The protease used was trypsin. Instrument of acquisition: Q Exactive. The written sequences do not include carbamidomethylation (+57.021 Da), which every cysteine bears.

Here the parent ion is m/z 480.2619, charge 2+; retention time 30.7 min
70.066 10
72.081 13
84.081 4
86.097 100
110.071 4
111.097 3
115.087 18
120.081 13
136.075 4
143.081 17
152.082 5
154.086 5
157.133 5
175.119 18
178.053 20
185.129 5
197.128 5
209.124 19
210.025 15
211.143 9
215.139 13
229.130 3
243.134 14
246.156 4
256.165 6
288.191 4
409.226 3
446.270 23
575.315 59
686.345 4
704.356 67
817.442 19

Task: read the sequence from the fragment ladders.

The precursor, m/z 480.2619 with charge state 2+, has neutral mass 958.509 Da.

y ions: C-terminus first, starting mass water plus a proton (19.018):
y1 175.119: +156.101 = R
y2 246.156: +71.037 = A
y4 446.270: +200.114 = tentatively L/I + S, or T + V, order unknown
y5 575.315: +129.045 = E
y6 704.356: +129.041 = E
y7 817.442: +113.086 = L/I
What is left from the last y ion to MH+: 142.07 = possibly A + A

b ladder (N-terminus first), start = proton (1.007):
b2 143.081: +142.074 = possibly A + A
b3 256.165: +113.084 = L/I

Combined: <gap 142.074>LEE<gap 200.114>AR. These steps give only the mass of each gap. Any L could be I.

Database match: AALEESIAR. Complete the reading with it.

Gap 142.074 -> AA (142.074)
Gap 200.114 -> SI (200.116)
Calculated mass 958.508 Da; observed 958.509 Da.

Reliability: high
Explained peaks:
m/z 86.097: imm L/I
m/z 115.087: a2
m/z 143.081: b2
m/z 157.133: int AL-CO
m/z 175.119: y1
m/z 185.129: int AL
m/z 215.139: int LE-CO
m/z 229.130: y2-NH3
m/z 243.134: int LE
m/z 246.156: y2
m/z 256.165: b3
m/z 409.226: y7^2
m/z 446.270: y4
m/z 575.315: y5
m/z 686.345: y6-H2O
m/z 704.356: y6
m/z 817.442: y7